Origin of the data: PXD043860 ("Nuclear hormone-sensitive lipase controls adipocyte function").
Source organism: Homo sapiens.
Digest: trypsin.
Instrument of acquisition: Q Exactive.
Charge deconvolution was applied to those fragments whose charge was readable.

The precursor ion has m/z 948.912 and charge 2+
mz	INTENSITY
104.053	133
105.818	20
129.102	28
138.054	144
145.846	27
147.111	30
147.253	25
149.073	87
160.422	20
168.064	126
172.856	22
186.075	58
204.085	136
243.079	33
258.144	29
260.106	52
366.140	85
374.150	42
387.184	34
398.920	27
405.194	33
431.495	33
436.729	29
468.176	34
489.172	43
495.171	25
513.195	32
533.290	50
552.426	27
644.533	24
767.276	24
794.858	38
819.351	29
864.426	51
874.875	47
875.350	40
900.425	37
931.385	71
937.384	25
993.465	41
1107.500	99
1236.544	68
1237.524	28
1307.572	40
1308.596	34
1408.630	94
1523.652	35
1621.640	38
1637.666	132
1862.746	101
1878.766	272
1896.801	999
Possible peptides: {"MQNDTAENETTEKEEK": "99%"}
Modified residues: none | Calculated monoisotopic mass: 1895.8055 Da | Organism: Homo sapiens | Observed mass: 1895.809 Da
Peak annotations:
- immonium M, 104.05
- y1-H2O, 129.10
- y1, 147.11
- b2-NH3, 243.08
- y2-H2O, 258.14
- b2, 260.11
- b3, 374.15
- y3-H2O, 387.18
- y3, 405.19
- b4, 489.17
- y4, 533.29
- y14(2+), 819.35
- y7, 864.43
- y15-NH3(2+), 874.88
- y8, 993.47
- y9, 1107.50
- y10, 1236.54
- y11, 1307.57
- y12, 1408.63
- y13, 1523.65
- b14, 1621.64
- parent, 1896.80